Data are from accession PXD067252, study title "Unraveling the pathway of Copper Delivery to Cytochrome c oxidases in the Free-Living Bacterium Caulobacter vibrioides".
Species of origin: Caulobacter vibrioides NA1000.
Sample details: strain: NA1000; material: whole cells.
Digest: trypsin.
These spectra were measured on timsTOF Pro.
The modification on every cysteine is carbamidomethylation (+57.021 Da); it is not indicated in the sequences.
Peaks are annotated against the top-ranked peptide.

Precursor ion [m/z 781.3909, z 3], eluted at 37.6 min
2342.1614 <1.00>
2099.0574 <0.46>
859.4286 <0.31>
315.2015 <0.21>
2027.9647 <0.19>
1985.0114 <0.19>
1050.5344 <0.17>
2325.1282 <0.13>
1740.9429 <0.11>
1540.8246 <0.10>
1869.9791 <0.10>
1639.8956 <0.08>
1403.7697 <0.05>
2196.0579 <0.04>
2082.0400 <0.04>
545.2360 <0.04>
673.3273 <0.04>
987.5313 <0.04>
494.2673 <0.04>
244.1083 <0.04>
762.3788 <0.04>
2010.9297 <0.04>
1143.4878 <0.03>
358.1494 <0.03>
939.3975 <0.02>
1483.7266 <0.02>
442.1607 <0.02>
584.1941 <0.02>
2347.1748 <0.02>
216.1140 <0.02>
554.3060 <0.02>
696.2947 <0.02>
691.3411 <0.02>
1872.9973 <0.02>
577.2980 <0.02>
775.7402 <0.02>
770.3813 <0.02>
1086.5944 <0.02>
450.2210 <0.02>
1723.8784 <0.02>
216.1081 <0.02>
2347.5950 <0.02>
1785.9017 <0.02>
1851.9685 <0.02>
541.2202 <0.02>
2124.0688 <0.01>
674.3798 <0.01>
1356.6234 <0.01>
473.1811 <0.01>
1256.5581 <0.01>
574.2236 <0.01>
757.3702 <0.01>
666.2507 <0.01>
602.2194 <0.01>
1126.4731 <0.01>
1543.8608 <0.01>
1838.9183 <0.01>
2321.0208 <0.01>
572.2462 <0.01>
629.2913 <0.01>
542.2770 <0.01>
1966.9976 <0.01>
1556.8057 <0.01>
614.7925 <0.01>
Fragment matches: 216.1140 = a2 | 244.1083 = b2 | 315.2015 = y3 | 358.1494 = b3 | 473.1811 = b4 | 494.2673 = y9++ | 545.2360 = int PANFD | 572.2462 = b10++ | 574.2236 = a5 | 577.2980 = y5 | 602.2194 = b5 | 673.3273 = y6-H2O | 691.3411 = y6 | 762.3788 = y7 | 859.4286 = y8 | 939.3975 = b8 | 987.5313 = y9 | 1086.5944 = y10 | 1143.4878 = b10 | 1256.5581 = b11 | 1403.7697 = y13 | 1483.7266 = b13 | 1540.8246 = y14 | 1639.8956 = y15 | 1740.9429 = y16 | 1851.9685 = y17-H2O | 1869.9791 = y17 | 1966.9976 = y18-H2O | 1985.0114 = y18 | 2010.9297 = b18-NH3 | 2027.9647 = b18 | 2082.0400 = y19-NH3 | 2099.0574 = y19 | 2196.0579 = b20 | 2342.1614 = prec
Putative peptide: GWNDETVHGFLVKPANFDPAK - 99%
PTMs: none
Calculated monoisotopic mass: 2341.1491 Da
Cleavages seen: 16 of 20
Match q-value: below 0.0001
Protein match: Acylamino-acid-releasing enzyme (CCNA_02065, A0A0H3C9P9)
Location: 445-465
Taxon: Caulobacter vibrioides
Neutral mass: 2341.151 Da
Stretches of unproven order: G1-W2, G9-F10, F17-D18, P19-A20